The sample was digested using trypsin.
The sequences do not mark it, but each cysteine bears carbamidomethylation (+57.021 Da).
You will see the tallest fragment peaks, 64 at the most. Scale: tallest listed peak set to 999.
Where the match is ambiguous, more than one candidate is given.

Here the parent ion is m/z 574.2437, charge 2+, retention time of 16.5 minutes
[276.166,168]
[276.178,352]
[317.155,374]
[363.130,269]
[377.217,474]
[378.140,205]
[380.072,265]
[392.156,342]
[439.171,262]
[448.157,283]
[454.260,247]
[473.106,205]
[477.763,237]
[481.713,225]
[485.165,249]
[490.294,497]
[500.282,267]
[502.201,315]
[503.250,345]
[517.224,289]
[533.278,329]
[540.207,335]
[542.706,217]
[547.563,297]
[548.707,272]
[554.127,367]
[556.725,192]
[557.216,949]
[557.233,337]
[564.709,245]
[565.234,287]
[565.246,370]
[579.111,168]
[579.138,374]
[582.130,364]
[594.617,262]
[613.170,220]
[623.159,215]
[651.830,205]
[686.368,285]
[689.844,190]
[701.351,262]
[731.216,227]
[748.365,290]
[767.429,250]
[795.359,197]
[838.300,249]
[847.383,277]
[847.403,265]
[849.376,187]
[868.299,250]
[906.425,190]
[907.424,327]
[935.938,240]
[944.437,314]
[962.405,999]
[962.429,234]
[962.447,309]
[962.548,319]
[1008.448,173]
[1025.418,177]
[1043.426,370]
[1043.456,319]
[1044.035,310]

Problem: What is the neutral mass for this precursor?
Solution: A neutral mass of 1146.473 Da follows from (m/z − 1.00728) × 2.

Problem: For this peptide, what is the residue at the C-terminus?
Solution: That is arginine (R).

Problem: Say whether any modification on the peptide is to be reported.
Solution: Yes, as follows: phosphorylation on Y4.

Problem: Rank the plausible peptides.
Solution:
1. NADY[Phospho]NITTR (confidence 99%)

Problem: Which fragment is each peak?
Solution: 276.166 = y2 | 377.217 = y3 | 481.713 = y7(2+) | 490.294 = y4 | 517.224 = y8(2+) | 565.234 = precursor-18(2+) | 847.383 = y6 | 962.405 = y7

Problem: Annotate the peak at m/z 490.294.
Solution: The m/z 490.294 peak is y4, meaning the last 4 residues (ITTR), charge 1+.

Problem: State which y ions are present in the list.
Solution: y2, y3, y4, y6, y7 and y8.

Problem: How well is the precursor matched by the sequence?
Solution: By calculation the m/z is 574.2426, which means an error of +1.9 ppm.